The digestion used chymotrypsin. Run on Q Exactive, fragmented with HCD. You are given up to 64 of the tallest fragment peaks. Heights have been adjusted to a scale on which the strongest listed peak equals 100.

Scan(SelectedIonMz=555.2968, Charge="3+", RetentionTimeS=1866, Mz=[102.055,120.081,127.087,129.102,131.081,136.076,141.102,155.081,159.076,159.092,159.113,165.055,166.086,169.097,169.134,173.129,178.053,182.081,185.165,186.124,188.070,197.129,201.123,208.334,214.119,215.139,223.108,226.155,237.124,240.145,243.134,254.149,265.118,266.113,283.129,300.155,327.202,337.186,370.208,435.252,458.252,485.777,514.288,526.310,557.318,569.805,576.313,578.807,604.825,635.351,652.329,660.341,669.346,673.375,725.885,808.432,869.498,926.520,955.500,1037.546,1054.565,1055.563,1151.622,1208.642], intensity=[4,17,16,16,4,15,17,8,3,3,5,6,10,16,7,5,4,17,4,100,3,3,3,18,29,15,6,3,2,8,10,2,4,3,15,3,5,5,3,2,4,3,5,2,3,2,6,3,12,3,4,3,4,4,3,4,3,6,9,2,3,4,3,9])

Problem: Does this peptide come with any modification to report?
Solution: None to report.

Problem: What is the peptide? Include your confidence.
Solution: NVIEGPVFRPGSKTY
P(correct): 99%

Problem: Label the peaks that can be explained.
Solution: {"imm E": 102.055, "imm F": 120.081, "internal GP-CO": 127.087, "imm Y": 136.076, "internal GP": 155.081, "internal PV-CO": 169.134, "y1": 182.081, "a2": 186.124, "internal PV": 197.129, "b2": 214.119, "internal IE-CO": 215.139, "internal IE": 243.134, "internal GPV": 254.149, "y2-H2O": 265.118, "y2": 283.129, "internal IEG": 300.155, "b3": 327.202, "internal PGSK": 370.208, "internal FRPG": 458.252, "y10^2": 576.313, "y11^2": 604.825, "y6": 652.329, "y12-H2O^2": 660.341, "y12^2": 669.346, "y13^2": 725.885, "y7": 808.432, "y8": 955.500, "y9-NH3": 1037.546, "y9": 1054.565, "y9 isotope": 1055.563, "y10": 1151.622, "y11": 1208.642}

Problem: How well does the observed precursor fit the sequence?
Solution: The theoretical value, m/z 555.2983, yields a relative error of -2.6 ppm.

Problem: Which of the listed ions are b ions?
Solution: b2 and b3.

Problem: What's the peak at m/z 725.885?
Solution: m/z 725.885 is assigned as y13^2, that is, the last 13 residues (IEGPVFRPGSKTY), charge 2+.